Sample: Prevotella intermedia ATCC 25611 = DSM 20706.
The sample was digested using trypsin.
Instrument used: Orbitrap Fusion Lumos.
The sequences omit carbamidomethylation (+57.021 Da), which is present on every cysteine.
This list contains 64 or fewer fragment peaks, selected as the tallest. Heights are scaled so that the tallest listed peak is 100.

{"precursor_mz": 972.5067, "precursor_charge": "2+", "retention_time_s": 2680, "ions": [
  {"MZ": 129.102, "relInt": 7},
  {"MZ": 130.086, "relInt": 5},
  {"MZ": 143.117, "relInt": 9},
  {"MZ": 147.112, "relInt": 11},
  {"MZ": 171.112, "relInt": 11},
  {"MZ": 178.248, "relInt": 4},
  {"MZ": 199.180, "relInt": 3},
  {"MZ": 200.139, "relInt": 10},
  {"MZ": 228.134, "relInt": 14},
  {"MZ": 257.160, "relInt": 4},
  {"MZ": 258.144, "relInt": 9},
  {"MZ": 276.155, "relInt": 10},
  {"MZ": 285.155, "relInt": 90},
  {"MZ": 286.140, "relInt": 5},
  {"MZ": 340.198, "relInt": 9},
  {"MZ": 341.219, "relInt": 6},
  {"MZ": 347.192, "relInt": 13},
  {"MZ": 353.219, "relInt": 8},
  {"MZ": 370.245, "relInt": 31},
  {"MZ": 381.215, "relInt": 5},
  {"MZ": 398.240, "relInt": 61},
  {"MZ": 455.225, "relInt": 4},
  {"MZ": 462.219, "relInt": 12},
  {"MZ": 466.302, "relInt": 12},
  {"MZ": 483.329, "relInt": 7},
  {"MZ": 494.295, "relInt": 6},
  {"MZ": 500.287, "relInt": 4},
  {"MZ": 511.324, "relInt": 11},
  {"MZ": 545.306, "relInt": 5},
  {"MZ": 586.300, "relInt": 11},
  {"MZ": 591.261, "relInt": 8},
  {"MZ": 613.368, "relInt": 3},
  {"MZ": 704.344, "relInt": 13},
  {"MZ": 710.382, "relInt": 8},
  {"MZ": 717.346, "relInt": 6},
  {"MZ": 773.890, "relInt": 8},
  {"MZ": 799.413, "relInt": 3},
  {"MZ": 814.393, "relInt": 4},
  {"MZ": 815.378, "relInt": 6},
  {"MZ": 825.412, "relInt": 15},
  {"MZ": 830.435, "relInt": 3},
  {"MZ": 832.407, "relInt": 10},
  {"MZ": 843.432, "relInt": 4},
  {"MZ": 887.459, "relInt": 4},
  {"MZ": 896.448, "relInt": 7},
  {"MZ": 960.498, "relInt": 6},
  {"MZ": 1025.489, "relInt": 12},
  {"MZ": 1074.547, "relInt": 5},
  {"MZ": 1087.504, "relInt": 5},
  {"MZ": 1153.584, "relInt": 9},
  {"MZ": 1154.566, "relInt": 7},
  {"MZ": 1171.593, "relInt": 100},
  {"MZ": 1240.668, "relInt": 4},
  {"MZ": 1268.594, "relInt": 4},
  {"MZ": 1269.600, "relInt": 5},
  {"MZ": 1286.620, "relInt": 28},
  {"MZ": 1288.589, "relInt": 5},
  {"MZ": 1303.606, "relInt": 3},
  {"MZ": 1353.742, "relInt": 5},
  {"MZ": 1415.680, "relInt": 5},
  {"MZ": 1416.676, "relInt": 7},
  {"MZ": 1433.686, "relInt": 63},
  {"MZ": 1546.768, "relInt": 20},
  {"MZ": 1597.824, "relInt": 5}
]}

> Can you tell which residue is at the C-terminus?
K, lysine.

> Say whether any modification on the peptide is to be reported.
Yep: deamidation on N14.

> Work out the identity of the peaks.
y1-18	129.10
y1-17	130.09
a2	143.12
y1	147.11
b2	171.11
LN-28 internal	200.14
LN internal	228.13
a3	257.16
y2-18	258.14
y2	276.16
b3	285.16
PNK internal	340.20
LNL internal	341.22
y3	347.19
a4	370.25
b4-17	381.22
b4	398.24
DPNK internal	455.23
y4	462.22
a5	483.33
b5-17	494.30
b5	511.32
y10^2	586.30
y5	591.26
y6	704.34
PNKQLE internal	710.38
y12^2	717.35
y13^2	773.89
b14^2	799.41
y7-18	814.39
y7-17	815.38
y14^2	830.44
y7	832.41
y15^2	887.46
y8	960.50
y9	1074.55
y10-18	1153.58
y10-17	1154.57
y10	1171.59
b11	1240.67
y11-17	1269.60
y11	1286.62
b12	1353.74
y12-18	1415.68
y12-18 iso1	1416.68
y12	1433.69
y13	1546.77
b14	1597.82

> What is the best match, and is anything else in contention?
GLNLIFDPNKQLEN(+0.98)AEK
Certainty: firm

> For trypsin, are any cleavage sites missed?
1 found, after K10.

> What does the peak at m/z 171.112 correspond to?
The signal at m/z 171.112 is annotated b2: the first 2 residues (GL), charge 1+.

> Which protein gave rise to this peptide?
Cell envelope biogenesis protein OmpA (CTM62_09110, A0A2D3L8F9), residues 684 to 700; the same sequence is also encoded elsewhere (other genes: 12).

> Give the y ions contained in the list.
y1, y2, y3, y4, y5, y6, y7, y8, y9, y10, y11, y12, y13, y14 and y15.